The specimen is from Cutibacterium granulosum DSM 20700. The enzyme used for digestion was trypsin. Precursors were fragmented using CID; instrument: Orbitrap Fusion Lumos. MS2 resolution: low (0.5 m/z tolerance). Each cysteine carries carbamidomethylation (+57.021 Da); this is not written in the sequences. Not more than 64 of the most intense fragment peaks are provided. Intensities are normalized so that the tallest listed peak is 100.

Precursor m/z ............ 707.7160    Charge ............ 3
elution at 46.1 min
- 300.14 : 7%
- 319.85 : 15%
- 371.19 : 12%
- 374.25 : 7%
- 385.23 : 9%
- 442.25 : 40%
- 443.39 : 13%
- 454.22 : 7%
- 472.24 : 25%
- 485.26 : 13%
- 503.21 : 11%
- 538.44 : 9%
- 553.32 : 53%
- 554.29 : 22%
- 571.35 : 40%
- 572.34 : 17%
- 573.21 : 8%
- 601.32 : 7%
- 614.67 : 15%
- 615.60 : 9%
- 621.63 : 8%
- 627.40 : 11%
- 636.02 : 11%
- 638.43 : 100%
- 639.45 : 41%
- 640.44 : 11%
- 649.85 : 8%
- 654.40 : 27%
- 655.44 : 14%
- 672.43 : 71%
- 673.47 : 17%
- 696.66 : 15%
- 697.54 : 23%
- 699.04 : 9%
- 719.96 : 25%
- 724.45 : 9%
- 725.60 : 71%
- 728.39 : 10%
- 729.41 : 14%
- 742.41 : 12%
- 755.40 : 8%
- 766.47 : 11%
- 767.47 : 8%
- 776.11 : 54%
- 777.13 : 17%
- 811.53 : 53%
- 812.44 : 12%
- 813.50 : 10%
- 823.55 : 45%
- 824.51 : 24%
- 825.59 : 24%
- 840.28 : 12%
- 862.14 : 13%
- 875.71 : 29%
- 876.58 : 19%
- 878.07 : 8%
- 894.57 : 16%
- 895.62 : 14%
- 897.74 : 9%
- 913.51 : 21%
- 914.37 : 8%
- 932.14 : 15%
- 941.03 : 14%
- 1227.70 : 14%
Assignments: 385.23: y3 +PIR | 442.25: y4 +G | 638.43: y6 +PV | 319.85: y6(2+) | 766.47: y7 +Q | 823.55: y8 +G | 894.57: y9 +A | 725.60: y16(2+) | 776.11: y17(2+) +T | 825.59: y18(2+) +V | 371.19: b4 | 472.24: b5 +T | 571.35: b6 +V | 672.43: b7 +T | 729.41: b8 +G | 913.51: b10 +PS | 1227.70: b14 | 614.67: b14(2+) | 649.85: b15(2+) +A | 742.41: b17(2+) +GQ | 454.22: b5-H2O | 553.32: b6-H2O | 654.40: b7-H2O | 443.39: y4 iso1 | 554.29: b6-H2O iso1 | 572.34: b6 iso1 | 639.45: y6 iso1 | 655.44: b7-H2O iso1 | 673.47: b7 iso1 | 824.51: y8 iso1 | 914.37: b10 iso1
Rank 1: AAEVTVTGPSGTGVAGQPVGPIR
Estimated confidence: high
Chemical formula: C91H153N27O31; Monoisotopic mass: 2120.1226 Da; Intensity explained: 66%; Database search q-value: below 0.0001; Measured neutral mass: 2120.126 Da; Order not shown by the fragments: A1-V4, P9-S10, G11-V14, P18-V19, P21-R23